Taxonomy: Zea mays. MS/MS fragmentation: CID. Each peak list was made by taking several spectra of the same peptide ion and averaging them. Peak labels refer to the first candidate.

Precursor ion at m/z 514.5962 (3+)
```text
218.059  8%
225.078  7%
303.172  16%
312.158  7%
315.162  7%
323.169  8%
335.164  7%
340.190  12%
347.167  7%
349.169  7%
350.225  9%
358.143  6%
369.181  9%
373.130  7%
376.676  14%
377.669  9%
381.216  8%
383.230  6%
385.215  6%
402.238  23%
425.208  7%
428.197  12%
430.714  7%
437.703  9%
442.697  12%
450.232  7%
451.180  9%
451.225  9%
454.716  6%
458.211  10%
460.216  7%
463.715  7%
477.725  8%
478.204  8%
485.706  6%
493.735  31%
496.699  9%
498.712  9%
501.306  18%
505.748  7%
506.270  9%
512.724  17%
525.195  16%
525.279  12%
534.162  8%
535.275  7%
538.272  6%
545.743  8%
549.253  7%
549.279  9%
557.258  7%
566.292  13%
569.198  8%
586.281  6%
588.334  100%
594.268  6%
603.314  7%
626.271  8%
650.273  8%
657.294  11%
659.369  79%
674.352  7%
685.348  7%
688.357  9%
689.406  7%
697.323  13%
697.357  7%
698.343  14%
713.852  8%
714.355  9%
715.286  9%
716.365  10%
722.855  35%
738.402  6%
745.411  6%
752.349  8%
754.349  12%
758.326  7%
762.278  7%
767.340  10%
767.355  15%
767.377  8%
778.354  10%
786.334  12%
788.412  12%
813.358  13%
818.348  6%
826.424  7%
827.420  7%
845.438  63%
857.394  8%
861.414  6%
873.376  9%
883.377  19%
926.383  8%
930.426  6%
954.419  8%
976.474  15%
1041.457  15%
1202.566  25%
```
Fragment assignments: 303.17 [y2], 402.24 [y3], 501.31 [y4], 588.33 [y5], 659.37 [y6], 788.41 [y7], 845.44 [y8], 976.47 [y9], 1202.57 [y11], 722.86 [y14++], 340.19 [b4], 566.29 [b6], 697.32 [b7], 349.17 [b7++], 754.35 [b8], 377.67 [b8++], 883.38 [b9], 954.42 [b10], 477.73 [b10++], 1041.46 [b11], 385.22 [y3-NH3], 827.42 [y8-H2O], 685.35 [y13-H2O++], 713.85 [y14-H2O++], 714.36 [y14-NH3++], 323.17 [b4-NH3], 549.25 [b6-NH3], 512.72 [b11-NH3++], 358.14 [internal-PEM]
Peptide: PGGKPEMGEASVVQR, near certain
Mods: none; Theoretical neutral mass: 1540.7668 Da; Cleavages seen: 10 of 14; Order not fixed by the main ion series: G2-K4, P5-E6, Q14-R15